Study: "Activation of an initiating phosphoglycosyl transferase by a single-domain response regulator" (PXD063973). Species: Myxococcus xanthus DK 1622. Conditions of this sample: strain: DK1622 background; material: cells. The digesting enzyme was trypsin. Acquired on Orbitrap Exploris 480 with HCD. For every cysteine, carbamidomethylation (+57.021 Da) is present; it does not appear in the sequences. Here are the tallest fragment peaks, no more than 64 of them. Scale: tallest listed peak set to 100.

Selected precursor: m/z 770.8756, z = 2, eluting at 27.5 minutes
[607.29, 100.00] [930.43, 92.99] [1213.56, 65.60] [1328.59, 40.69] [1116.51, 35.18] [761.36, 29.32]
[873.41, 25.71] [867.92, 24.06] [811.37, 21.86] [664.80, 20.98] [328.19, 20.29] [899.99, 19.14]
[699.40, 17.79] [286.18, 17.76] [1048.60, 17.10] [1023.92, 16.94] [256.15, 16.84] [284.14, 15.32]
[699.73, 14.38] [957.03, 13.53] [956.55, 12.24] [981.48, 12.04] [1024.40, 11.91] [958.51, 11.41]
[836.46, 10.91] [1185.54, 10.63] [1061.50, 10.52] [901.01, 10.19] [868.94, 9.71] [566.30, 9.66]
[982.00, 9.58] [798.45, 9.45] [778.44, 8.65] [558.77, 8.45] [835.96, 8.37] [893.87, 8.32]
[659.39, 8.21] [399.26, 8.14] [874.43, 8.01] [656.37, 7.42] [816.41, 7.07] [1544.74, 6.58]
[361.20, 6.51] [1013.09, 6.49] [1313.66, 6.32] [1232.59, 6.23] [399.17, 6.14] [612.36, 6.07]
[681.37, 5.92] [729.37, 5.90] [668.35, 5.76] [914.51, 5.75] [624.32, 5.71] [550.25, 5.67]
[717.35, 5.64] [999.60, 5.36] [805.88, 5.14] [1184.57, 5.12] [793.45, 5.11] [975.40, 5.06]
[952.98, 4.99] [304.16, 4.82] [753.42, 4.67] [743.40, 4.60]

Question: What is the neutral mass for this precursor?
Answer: It is 1539.737 Da, since (m/z − 1.00728) × 2 gives that value.

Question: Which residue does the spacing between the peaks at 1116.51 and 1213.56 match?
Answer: Between the peaks lies a gap of 97.05, matching proline (P), for which the residue mass is 97.05.

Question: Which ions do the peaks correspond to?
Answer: y2 (304.16), y4 (566.30), y5 (729.37), y7 (873.41), y8 (930.43), y9 (1116.51), y9^2 (558.77), y10 (1213.56), y10^2 (607.29), y11 (1328.59), y11^2 (664.80), b3 (328.19), b6 (668.35), y9-NH3^2 (550.25), int. PW-CO (256.15), int. PW (284.14), int. DPW (399.17)

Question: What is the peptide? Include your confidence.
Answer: VIDPWGGSYYVER
Confidence in the match: 99%
Competing matches: n/a
Probably co-isolated: TIALIKDAVRDDQVIGVVTQR (3+), giving b3 (286.18), b4 (399.26), y6 (659.39), y9 (999.60)